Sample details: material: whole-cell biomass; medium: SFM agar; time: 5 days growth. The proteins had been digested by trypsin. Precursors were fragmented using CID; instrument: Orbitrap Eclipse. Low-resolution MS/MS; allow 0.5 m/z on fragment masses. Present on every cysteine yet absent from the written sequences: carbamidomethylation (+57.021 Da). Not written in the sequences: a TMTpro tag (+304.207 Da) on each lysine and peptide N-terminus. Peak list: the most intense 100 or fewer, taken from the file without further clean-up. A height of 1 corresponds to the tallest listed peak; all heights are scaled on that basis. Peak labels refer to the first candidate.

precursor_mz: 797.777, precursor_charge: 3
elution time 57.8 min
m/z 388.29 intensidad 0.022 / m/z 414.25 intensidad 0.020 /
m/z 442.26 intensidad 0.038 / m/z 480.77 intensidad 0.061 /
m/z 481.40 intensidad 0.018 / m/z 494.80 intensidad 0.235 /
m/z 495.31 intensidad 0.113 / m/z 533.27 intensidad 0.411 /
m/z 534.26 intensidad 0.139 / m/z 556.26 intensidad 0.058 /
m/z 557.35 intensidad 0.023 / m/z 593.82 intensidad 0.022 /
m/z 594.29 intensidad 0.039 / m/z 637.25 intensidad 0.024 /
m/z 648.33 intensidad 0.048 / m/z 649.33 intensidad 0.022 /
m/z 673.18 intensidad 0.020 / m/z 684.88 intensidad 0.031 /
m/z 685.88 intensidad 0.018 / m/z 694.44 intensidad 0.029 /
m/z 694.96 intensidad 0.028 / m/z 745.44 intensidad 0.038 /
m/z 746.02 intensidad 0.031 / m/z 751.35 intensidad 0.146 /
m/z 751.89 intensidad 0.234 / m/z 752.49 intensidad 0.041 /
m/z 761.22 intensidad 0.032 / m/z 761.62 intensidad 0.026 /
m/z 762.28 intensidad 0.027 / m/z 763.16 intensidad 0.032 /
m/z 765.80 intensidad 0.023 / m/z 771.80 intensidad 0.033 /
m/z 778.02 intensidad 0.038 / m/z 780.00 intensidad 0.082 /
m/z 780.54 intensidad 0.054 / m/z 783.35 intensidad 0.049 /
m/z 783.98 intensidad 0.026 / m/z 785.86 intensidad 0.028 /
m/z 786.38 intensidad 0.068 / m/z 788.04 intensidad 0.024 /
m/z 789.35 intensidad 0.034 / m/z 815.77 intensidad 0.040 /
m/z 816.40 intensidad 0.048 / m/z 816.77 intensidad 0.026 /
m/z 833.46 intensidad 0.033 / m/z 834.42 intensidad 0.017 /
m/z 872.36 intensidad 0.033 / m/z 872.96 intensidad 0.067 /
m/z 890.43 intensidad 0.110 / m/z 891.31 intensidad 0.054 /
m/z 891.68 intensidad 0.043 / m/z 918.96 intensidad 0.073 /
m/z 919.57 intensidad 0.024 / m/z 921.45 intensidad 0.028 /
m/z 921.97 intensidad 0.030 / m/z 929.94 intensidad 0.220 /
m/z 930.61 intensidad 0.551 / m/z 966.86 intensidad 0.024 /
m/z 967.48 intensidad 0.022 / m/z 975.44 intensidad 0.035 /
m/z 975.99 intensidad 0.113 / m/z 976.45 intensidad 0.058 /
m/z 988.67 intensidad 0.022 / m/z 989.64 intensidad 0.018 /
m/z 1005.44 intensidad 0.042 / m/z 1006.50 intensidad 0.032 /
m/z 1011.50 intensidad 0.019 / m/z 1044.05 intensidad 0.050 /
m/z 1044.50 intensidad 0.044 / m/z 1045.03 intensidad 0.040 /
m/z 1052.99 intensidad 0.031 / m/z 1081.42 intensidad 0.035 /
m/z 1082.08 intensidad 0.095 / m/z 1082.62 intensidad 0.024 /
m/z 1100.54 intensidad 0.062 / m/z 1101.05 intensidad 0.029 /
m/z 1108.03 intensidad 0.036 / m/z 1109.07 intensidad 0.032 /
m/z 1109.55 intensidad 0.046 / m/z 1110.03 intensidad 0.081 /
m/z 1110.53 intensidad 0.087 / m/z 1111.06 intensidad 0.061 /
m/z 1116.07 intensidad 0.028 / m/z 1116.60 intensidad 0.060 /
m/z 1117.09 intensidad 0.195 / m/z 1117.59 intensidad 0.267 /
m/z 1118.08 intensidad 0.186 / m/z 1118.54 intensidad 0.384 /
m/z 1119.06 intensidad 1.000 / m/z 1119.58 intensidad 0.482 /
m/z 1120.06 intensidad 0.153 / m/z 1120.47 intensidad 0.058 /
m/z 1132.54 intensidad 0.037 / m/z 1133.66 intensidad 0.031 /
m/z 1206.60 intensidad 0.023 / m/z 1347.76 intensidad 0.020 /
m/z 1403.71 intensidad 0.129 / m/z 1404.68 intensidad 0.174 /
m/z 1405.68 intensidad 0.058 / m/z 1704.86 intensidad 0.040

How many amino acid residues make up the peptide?
Peptide length = 16 residues.

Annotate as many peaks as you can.
y5	533.27
y6	648.33
y8	890.43
y9	1005.44
y10	1118.54
y13	1403.71
y15^2	975.99
b1	442.26
b2	556.26
b3	988.67
b8^2	751.89
b11^2	929.94
b3^2 or y9-NH3^2	494.80
y5 iso1	534.26
b2 iso1	557.35
y6 iso1	649.33
y8 iso1	891.31
b3 iso1	989.64
y9 iso1	1006.50

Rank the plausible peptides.
HNKPTSLDEIDTGSLR, very high, 99%